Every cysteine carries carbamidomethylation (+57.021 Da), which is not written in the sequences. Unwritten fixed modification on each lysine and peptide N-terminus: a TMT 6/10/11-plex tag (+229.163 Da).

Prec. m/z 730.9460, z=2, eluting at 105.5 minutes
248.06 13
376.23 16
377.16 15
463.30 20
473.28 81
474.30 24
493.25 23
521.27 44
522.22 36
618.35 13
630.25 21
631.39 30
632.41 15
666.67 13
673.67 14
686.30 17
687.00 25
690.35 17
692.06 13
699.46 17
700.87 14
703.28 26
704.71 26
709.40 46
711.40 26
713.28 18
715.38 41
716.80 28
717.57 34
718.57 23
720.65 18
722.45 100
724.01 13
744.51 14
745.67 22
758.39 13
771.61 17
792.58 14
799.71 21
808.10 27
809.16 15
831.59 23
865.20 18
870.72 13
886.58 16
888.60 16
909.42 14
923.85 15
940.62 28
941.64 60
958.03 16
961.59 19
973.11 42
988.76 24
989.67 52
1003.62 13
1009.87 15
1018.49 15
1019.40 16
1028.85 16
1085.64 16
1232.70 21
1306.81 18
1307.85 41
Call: FGSPVLGTPK [very high, 98%]
Mods: only the fixed ones
Molecular formula: C63[13C]8H115N13[15N]2O17
Theoretical neutral mass: 1459.8804 Da
Share of listed intensity explained: 23%
Cleavages seen: 6 of 9
Taxon: Homo sapiens
Residues the ladder does not order: F1-S3, G7-T8
Peak assignments: 376.23: y1, 473.28: y2, 474.30: y2 isotope, 493.25: a3, 521.27: b3, 618.35: b4, 631.39: y4, 632.41: y4 isotope, 699.46: b5-18, 717.57: b5, 744.51: y5, 940.62: y7, 1085.64: b9

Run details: Organism of origin: Homo sapiens. Cleaved with trypsin. These are CID spectra acquired on Orbitrap Fusion. The fragment scans are low resolution (about ±0.5 m/z).